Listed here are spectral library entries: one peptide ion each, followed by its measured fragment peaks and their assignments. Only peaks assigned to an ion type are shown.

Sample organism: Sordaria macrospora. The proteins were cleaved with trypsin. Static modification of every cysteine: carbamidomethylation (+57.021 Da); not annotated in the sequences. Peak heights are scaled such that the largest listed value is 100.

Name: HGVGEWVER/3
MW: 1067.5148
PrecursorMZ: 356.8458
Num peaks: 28
84.045 15 imm E-H2O
102.055 22 imm E
110.071 41 imm H
112.087 2 imm R-NH3
129.102 11 int. GV-CO
157.096 2 int. GV
159.091 100 imm W
167.093 3 a2
175.119 60 y1
187.071 6 int. GE
195.088 30 b2
201.123 6 int. VE-CO
229.118 4 int. VE
266.162 3 a3
276.145 14 b3-H2O
287.135 10 y2-NH3
294.155 19 b3
304.161 85 y2
351.177 44 b4
403.229 93 y3
452.223 13 a5
462.208 3 b5-H2O
480.218 58 b5
571.293 12 y4-H2O
589.309 25 y4
638.302 4 a6
648.286 5 b6-H2O
666.296 18 b6
Confidence: 99%

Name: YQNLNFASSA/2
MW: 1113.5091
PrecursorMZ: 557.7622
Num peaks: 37
84.045 4 imm Q-NH3
86.097 20 imm L/I
87.055 4 imm N
90.055 11 y1
101.071 3 imm Q
120.081 70 imm F
136.076 71 imm Y
147.077 17 int. SS-CO
157.061 10 int. SS-H2O
159.077 26 y2-H2O
175.071 55 int. SS
177.087 100 y2
200.139 5 int. NL-CO
219.112 5 int. FA
228.134 20 int. NL
234.123 8 int. NF-CO
243.108 6 int. QN
246.108 18 y3-H2O
262.119 14 int. NF
264.118 20 y3
275.102 10 b2-NH3
288.135 10 int. FAS-H2O
292.129 46 b2
306.144 4 int. FAS
317.147 10 y4-H2O
333.156 11 int. NFA
342.176 12 int. NLN
356.193 5 int. QNL
389.145 5 b3-NH3
406.171 30 b3
489.247 9 int. NLNF
491.258 7 a4
519.256 18 b4
616.266 17 b5-NH3
633.300 39 b5
763.337 18 b6-NH3
780.368 31 b6
Confidence: 99%